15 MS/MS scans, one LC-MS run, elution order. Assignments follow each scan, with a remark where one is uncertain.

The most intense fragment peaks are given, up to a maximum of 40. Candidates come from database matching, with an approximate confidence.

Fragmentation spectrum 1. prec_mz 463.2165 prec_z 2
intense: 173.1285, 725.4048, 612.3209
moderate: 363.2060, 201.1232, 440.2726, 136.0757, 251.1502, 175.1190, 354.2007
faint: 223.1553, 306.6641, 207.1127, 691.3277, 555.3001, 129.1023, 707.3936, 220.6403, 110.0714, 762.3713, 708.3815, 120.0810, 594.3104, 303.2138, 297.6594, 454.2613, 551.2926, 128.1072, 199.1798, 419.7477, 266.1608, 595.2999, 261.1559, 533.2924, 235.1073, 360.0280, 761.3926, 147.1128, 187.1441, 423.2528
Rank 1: YASEN[Deamidated]VNK (possible)
Peak annotations: {"imm Y": 136.0757, "a_2": 207.1127, "y_6": 691.3277, "y_1-H2O": 129.1023, "y_7": 762.3713, "y_2": 261.1559, "b_2": 235.1073, "y_1": 147.1128}

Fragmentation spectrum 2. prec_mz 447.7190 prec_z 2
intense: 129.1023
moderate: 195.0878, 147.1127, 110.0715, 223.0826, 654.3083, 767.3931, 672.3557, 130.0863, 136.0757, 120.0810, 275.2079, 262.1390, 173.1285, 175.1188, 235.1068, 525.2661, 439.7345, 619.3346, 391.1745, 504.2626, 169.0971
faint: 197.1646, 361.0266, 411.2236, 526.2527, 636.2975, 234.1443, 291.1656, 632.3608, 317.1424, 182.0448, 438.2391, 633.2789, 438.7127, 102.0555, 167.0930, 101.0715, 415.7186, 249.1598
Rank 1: [Formyl]-GHPALEDK (probable)
Peak annotations: {"y_1-H2O": 129.1023, "a_2": 195.0878, "y_1": 147.1127, "imm H": 110.0715, "b_2": 223.0826, "y_6": 672.3557, "y_1-NH3": 130.0863, "y_2": 262.1390, "b_4": 391.1745, "internal PALE": 411.2236, "internal PALED": 526.2527, "precursor-H2O++": 438.7127, "imm E": 102.0555}

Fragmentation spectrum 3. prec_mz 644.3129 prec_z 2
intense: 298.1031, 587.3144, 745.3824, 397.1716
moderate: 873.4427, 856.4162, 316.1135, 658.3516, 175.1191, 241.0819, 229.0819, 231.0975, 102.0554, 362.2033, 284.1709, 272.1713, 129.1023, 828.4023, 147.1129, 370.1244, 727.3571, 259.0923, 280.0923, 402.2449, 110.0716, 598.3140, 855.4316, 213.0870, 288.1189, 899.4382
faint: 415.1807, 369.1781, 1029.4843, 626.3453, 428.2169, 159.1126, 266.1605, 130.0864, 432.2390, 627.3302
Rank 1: [Formyl]-EASVQSAPQGGTK (probable)
Peak annotations: {"b_3-H2O": 298.1031, "y_6": 587.3144, "y_8": 745.3824, "b_4-H2O": 397.1716, "y_9": 873.4427, "y_9-NH3": 856.4162, "b_3": 316.1135, "y_7": 658.3516, "b_2": 229.0819, "imm E": 102.0554, "y_4": 362.2033, "y_1-H2O": 129.1023, "y_1": 147.1129, "y_9-H2O": 855.4316, "a_3": 288.1189, "b_4": 415.1807, "y_9-H2O++": 428.2169, "y_1-NH3": 130.0864}

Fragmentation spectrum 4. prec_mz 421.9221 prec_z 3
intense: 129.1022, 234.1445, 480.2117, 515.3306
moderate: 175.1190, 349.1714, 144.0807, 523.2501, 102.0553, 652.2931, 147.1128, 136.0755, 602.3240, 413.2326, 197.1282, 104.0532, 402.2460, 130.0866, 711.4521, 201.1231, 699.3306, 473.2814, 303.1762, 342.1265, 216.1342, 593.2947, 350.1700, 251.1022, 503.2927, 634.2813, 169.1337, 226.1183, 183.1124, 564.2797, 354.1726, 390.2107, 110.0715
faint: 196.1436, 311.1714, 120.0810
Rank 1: AKPQQPVLINR (likely)
Peak annotations: {"y_4": 515.3306, "y_1": 175.1190, "y_3": 402.2460, "y_6": 711.4521, "b_2-NH3": 183.1124}

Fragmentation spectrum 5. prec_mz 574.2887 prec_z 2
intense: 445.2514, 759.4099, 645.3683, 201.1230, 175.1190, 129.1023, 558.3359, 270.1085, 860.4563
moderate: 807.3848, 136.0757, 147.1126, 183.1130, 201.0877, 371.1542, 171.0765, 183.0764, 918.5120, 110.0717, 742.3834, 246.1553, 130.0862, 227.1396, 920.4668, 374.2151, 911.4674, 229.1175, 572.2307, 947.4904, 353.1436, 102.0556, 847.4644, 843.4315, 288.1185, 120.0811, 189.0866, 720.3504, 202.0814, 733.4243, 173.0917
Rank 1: [Formyl]-TASTNSIAQAR (probable)
Peak annotations: {"y_4": 445.2514, "y_7": 759.4099, "y_6": 645.3683, "internal SI": 201.1230, "y_1": 175.1190, "y_5": 558.3359, "b_3-H2O": 270.1085, "y_8": 860.4563, "internal SI-H2O": 183.1130, "b_2": 201.0877, "b_4-H2O": 371.1542, "internal ST-H2O": 171.0765, "b_2-H2O": 183.0764, "y_7-NH3": 742.3834, "y_2": 246.1553, "y_3": 374.2151, "b_6-H2O": 572.2307, "y_9": 947.4904, "a_1": 102.0556, "y_8-NH3": 843.4315, "b_3": 288.1185, "internal ST": 189.0866, "internal NS": 202.0814, "a_2": 173.0917}

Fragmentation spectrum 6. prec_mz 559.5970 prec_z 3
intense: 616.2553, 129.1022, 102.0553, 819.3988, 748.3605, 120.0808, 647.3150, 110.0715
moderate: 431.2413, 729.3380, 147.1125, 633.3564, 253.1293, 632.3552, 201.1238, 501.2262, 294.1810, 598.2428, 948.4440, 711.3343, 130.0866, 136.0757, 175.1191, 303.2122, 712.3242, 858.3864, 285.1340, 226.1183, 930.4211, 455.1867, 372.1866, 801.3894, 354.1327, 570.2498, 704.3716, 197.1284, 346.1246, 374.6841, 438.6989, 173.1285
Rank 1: [Formyl]-NKTEDLEATSEHFK (probable)
Peak annotations: {"b_5": 616.2553, "y_1-H2O": 129.1022, "imm E": 102.0553, "y_7": 819.3988, "y_6": 748.3605, "imm F": 120.0808, "y_5": 647.3150, "imm H": 110.0715, "y_3": 431.2413, "b_6": 729.3380, "y_1": 147.1125, "b_2-H2O": 253.1293, "b_4": 501.2262, "y_2": 294.1810, "b_5-H2O": 598.2428, "y_8": 948.4440, "b_6-H2O": 711.3343, "y_1-NH3": 130.0866, "b_2++": 136.0757, "b_7": 858.3864, "internal HF": 285.1340, "y_8-H2O": 930.4211, "internal TSEH": 455.1867, "b_3": 372.1866, "y_7-H2O": 801.3894, "internal TED": 346.1246, "y_6++": 374.6841}

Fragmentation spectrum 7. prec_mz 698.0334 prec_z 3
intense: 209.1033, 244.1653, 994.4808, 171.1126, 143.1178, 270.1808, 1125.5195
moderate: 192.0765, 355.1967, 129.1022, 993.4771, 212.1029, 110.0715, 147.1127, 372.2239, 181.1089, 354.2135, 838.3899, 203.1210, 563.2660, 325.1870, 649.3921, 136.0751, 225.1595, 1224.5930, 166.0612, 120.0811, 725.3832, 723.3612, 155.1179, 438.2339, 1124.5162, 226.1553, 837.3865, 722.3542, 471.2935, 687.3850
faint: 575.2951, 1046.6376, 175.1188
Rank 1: AHPNLPILIREC[Trioxidation]SEVQPK (unlikely)
Peak annotations: {"b_2": 209.1033, "y_2": 244.1653, "y_3-NH3": 355.1967, "y_1-H2O": 129.1022, "imm H": 110.0715, "y_1": 147.1127, "y_3": 372.2239, "a_2": 181.1089, "y_3-H2O": 354.2135, "internal PNL": 325.1870, "y_12-NH3++": 723.3612, "y_2-H2O": 226.1553, "y_4": 471.2935}

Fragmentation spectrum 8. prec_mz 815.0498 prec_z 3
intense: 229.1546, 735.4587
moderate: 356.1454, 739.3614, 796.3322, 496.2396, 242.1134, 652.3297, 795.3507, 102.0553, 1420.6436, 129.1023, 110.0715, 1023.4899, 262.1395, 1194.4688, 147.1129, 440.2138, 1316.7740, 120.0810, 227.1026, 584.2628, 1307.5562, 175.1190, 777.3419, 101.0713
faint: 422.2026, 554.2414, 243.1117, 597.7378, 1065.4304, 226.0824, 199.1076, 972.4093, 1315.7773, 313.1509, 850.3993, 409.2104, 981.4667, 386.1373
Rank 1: MLSHDPDPN[Deamidated]GELLPGSPTPEEPI (probable)
Peak annotations: {"y_2": 229.1546, "internal PEE": 356.1454, "b_7": 796.3322, "internal PGS": 242.1134, "imm E": 102.0553, "b_13": 1420.6436, "imm H": 110.0715, "y_10": 1023.4899, "b_11": 1194.4688, "internal PGSPT": 440.2138, "b_12": 1307.5562, "internal PTPEE": 554.2414, "b_11++": 597.7378, "b_10": 1065.4304}

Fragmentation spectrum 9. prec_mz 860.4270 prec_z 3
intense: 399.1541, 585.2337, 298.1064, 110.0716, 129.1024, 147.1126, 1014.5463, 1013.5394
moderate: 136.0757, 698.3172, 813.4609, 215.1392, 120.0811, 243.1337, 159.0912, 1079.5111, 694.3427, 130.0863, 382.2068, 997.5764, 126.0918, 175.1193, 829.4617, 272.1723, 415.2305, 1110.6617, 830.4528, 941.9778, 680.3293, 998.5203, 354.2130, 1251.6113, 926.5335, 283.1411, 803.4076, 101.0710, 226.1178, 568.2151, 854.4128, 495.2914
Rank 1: EIIKEM[Oxidation]NSAFAHLPQGVLWTC[Trioxidation]K (unlikely)
Peak annotations: {"y_3": 399.1541, "y_4": 585.2337, "y_2": 298.1064, "imm H": 110.0716, "y_1-H2O": 129.1024, "y_1": 147.1126, "y_5": 698.3172, "a_2": 215.1392, "imm F": 120.0811, "b_2": 243.1337, "imm W": 159.0912, "y_9": 1079.5111, "b_12++": 694.3427, "y_1-NH3": 130.0863, "internal PQGV": 382.2068, "internal PQG": 283.1411, "imm Q": 101.0710, "internal PQ": 226.1178, "y_7": 854.4128, "internal PQGVL": 495.2914}

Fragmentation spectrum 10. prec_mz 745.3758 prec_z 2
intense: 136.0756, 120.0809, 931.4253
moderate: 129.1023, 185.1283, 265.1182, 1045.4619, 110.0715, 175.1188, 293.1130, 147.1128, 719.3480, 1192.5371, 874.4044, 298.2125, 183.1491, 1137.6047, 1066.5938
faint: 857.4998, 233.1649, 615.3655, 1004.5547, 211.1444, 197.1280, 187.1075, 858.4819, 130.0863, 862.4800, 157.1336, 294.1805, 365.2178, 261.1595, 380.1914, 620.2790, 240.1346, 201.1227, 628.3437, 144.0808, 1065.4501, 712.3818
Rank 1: unassigned

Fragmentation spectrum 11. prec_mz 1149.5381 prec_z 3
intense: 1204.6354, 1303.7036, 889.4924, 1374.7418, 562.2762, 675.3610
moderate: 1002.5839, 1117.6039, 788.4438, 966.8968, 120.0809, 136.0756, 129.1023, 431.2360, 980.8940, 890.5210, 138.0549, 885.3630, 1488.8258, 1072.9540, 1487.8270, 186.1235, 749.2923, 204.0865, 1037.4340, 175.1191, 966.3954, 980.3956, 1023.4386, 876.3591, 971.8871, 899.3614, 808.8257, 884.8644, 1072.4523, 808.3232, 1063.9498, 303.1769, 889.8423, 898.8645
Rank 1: C[Pyro-carbamidomethyl]TFGKGDSGLSHSDNSYYLAVSDLTLLMQQR (likely)
Peak annotations: {"y_10": 1204.6354, "y_11": 1303.7036, "y_7": 889.4924, "y_12": 1374.7418, "y_4": 562.2762, "y_5": 675.3610, "y_8": 1002.5839, "y_9": 1117.6039, "y_6": 788.4438, "imm F": 120.0809, "imm Y": 136.0756, "y_3": 431.2360, "b_18++ isotope": 980.8940, "y_13 isotope": 1488.8258, "b_20++ isotope": 1072.9540, "y_13": 1487.8270, "internal GK": 186.1235, "b_7": 749.2923, "y_1": 175.1191, "b_18++": 980.3956, "b_18-NH3++": 971.8871, "b_17++ isotope": 899.3614, "b_16-NH3++": 808.8257, "b_20++": 1072.4523, "b_16-H2O++": 808.3232, "b_20-NH3++": 1063.9498, "y_2": 303.1769, "b_17++": 898.8645}

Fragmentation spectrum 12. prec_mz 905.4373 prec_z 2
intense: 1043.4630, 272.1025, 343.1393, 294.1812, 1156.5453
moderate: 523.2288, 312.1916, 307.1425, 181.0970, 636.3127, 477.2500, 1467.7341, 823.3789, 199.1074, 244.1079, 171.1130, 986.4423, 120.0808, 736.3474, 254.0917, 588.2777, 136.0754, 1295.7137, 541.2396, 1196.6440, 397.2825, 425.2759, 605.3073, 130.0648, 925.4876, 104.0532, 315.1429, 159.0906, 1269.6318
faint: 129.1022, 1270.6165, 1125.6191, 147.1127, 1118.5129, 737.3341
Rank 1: [Formyl]-GWAPTLIGYSMQGLC[Carbamidomethyl]K (probable)
Peak annotations: {"y_9": 1043.4630, "b_2": 272.1025, "b_3": 343.1393, "internal PTL-H2O": 294.1812, "y_10": 1156.5453, "b_5-H2O": 523.2288, "internal PTL": 312.1916, "y_2": 307.1425, "internal PT-H2O": 181.0970, "b_6-H2O": 636.3127, "y_4": 477.2500, "y_13": 1467.7341, "y_7": 823.3789, "internal PT": 199.1074, "a_2": 244.1079, "internal IG": 171.1130, "y_8": 986.4423, "y_6": 736.3474, "b_2-H2O": 254.0917, "y_5-NH3": 588.2777, "imm Y": 136.0754, "b_5": 541.2396, "internal PTLI": 425.2759, "y_5": 605.3073, "imm M": 104.0532, "a_3": 315.1429, "imm W": 159.0906, "y_11": 1269.6318, "y_1-H2O": 129.1022, "y_1": 147.1127}

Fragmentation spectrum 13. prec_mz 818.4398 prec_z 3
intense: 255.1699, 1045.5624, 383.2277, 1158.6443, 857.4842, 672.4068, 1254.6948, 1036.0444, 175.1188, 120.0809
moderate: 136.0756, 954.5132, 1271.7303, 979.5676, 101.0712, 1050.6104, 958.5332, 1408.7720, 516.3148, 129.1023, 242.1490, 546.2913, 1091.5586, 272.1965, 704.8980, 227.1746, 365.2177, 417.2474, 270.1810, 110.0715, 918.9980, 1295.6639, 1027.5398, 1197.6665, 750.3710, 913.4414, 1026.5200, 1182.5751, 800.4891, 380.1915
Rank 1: [Formyl]-LLQYADALEHLLSTGQGVVLER (likely)
Peak annotations: {"b_2": 255.1699, "y_10": 1045.5624, "b_3": 383.2277, "y_11": 1158.6443, "y_8": 857.4842, "y_6": 672.4068, "y_12-NH3": 1254.6948, "y_19++": 1036.0444, "y_1": 175.1188, "imm Y": 136.0756, "y_18++": 954.5132, "y_12": 1271.7303, "imm Q": 101.0712, "y_9": 958.5332, "y_4": 516.3148, "internal LQ": 242.1490, "b_4": 546.2913, "y_20-NH3++": 1091.5586, "y_13++": 704.8980, "a_2": 227.1746, "b_3-H2O": 365.2177, "y_3": 417.2474, "imm H": 110.0715, "y_17++": 918.9980, "b_11": 1295.6639, "b_10": 1182.5751, "internal LEH": 380.1915}

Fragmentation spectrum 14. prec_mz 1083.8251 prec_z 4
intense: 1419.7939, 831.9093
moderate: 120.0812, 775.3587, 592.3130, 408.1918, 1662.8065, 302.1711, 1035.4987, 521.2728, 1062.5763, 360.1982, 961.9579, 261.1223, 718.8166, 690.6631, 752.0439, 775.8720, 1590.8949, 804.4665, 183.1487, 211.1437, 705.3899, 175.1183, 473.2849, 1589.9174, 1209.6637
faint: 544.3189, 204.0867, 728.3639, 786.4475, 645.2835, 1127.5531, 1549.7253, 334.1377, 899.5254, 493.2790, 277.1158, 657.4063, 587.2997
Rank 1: FPYLC[Carbamidomethyl]QTHGGGAFLIPYFIALVFEGIPLFYIELAIGQR isolated at M+1 (confident)
Peak annotations: {"y_12": 1419.7939, "b_15++": 831.9093, "imm F": 120.0812, "b_14++": 775.3587, "internal PYFIA": 592.3130, "b_3": 408.1918, "b_15": 1662.8065, "b_18++": 1035.4987, "b_4": 521.2728, "y_9": 1062.5763, "y_3": 360.1982, "b_17++": 961.9579, "internal PY": 261.1223, "b_13++": 718.8166, "internal IP-CO": 183.1487, "internal IP": 211.1437, "y_1": 175.1183, "y_4": 473.2849, "y_14": 1589.9174, "y_10": 1209.6637, "y_5": 544.3189, "y_7": 786.4475, "b_12++": 645.2835, "b_20++": 1127.5531, "b_14": 1549.7253, "internal FEG": 334.1377, "y_8": 899.5254, "a_4": 493.2790, "internal FE": 277.1158, "y_6": 657.4063}

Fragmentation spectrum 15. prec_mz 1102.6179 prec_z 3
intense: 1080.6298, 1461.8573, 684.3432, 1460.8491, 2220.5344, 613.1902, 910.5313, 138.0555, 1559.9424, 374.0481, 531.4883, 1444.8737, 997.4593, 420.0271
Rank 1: SENSPLYIGILEMGKIVGPIIGLLLGSFFAR isolated at M+1 (possible)
Peak annotations: {"y_10": 1080.6298, "y_14 isotope": 1461.8573, "y_6": 684.3432, "y_14": 1460.8491, "y_8": 910.5313, "y_15": 1559.9424}

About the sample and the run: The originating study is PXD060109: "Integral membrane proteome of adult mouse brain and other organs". The analysed material came from Mus musculus. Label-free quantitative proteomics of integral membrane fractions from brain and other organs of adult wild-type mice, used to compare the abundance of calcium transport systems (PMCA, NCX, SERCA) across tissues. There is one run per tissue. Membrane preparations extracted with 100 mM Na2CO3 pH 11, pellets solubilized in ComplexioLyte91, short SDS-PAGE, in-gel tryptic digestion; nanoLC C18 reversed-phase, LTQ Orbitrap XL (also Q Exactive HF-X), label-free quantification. Sample conditions: genotype: wild type; material: kidney; extract: integral membrane fraction (carbonate-extracted); time: adult. Peptides were produced with trypsin as the protease.